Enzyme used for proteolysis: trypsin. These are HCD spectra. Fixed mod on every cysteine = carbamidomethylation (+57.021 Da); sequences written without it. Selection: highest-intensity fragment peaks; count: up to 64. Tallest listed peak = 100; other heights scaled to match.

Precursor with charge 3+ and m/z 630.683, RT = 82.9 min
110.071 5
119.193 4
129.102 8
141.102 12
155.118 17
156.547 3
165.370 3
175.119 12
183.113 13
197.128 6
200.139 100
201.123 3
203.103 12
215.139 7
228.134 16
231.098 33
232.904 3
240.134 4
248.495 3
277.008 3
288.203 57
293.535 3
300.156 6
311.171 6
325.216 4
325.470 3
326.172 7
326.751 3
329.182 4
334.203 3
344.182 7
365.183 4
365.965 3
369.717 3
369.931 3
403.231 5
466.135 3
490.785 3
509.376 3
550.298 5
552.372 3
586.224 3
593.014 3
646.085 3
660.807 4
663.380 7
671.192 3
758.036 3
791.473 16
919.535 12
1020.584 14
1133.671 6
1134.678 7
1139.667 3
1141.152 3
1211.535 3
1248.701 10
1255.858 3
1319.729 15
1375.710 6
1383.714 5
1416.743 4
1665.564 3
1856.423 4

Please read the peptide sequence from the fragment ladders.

Precursor m/z 630.683, charge 3+, neutral mass 1889.027 Da.

y series | from C-terminus | start H2O + H+ (19.018):
y1 175.119: +156.101 = R
y2 288.203: +113.084 = L/I
y3 403.231: +115.028 = D
y4 550.298: +147.067 = F
y5 663.380: +113.082 = L/I
y6 791.473: +128.093 = K
y7 919.535: +128.062 = Q
y8 1020.584: +101.049 = T
y9 1133.671: +113.087 = L/I
y10 1248.701: +115.030 = D
y11 1319.729: +71.028 = A
MH+ minus the last y ion: 570.31 = unidentified residues

b series (read from the N-terminus; start 1.007, a proton):
b2 228.134: +227.127 = maybe A + R, or L/I + N, or Q + V; order not shown
b3 329.182: +101.048 = T

The complement of y 1319.729 lies 242.13 from b 329.182: maybe E + L/I, or K + N; order not shown

So far the sequence reads <227.127>T<242.13>ADLTQKLFDLR, with masses in place of the unread parts. Read L as L or I.

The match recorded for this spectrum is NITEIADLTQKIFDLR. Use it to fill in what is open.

227.127 = NI (calculated 227.127)
242.13 = EI (calculated 242.127)
Its calculated mass is 1889.026 Da, and the precursor gives 1889.027.

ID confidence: 99%
Fragment ions:
- 200.139: a2
- 288.203: y2
- 231.098: internal TE
- 228.134: b2
- 791.473: y6
- 1319.729: y11
- 1020.584: y8
- 203.103: internal TE-CO
- 175.119: y1
- 919.535: y7
- 1248.701: y10
- 663.380: y5
- 344.182: internal ITE
- 1134.678: y9 iso1
- 215.139: internal IT
- 326.172: internal ITE-H2O
- 1133.671: y9
- 300.156: internal IAD
- 311.171: b3-H2O
- 197.128: internal IT-H2O
- 550.298: y4
- 403.231: y3
- 329.182: b3